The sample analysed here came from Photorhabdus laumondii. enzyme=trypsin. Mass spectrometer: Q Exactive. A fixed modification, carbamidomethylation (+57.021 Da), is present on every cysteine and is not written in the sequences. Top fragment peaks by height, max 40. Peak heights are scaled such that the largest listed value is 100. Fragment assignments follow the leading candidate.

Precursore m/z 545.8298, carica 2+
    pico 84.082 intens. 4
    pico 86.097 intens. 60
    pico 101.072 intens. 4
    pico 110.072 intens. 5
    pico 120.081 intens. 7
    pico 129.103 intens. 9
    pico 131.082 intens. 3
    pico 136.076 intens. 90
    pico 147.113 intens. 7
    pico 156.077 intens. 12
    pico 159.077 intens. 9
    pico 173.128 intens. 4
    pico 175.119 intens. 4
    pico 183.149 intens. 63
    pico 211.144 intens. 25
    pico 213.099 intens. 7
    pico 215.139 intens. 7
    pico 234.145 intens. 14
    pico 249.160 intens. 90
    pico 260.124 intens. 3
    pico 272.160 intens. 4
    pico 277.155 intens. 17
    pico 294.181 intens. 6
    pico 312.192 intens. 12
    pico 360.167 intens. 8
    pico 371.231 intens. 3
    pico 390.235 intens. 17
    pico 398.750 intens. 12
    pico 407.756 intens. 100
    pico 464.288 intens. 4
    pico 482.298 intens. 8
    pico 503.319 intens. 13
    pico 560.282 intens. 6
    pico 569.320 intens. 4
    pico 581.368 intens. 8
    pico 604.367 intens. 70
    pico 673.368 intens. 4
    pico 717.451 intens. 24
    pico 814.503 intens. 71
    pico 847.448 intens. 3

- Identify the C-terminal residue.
  That is lysine (K).

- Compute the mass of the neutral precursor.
  Taking the proton mass 1.00728 off the m/z and then multiplying by 2 gives 1089.645 Da.

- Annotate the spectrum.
  84.08	K-NH3 immonium
86.10	L/I immonium
129.10	y_1-H2O
136.08	Y immonium
147.11	y_1
183.15	int. PI-CO
211.14	int. PI
215.14	int. IT
234.15	y_2
249.16	a_2
272.16	int. TIG
277.16	b_2
294.18	int. PIT-H2O
312.19	int. PIT
371.23	int. TIGV
390.24	y_4
398.75	y_8-H2O++
407.76	y_8++
482.30	int. PITIG
503.32	y_5
581.37	int. PITIGV
604.37	y_6
717.45	y_7
814.50	y_8

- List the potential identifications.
  LYPITIGVSK
Confidence in the match: very high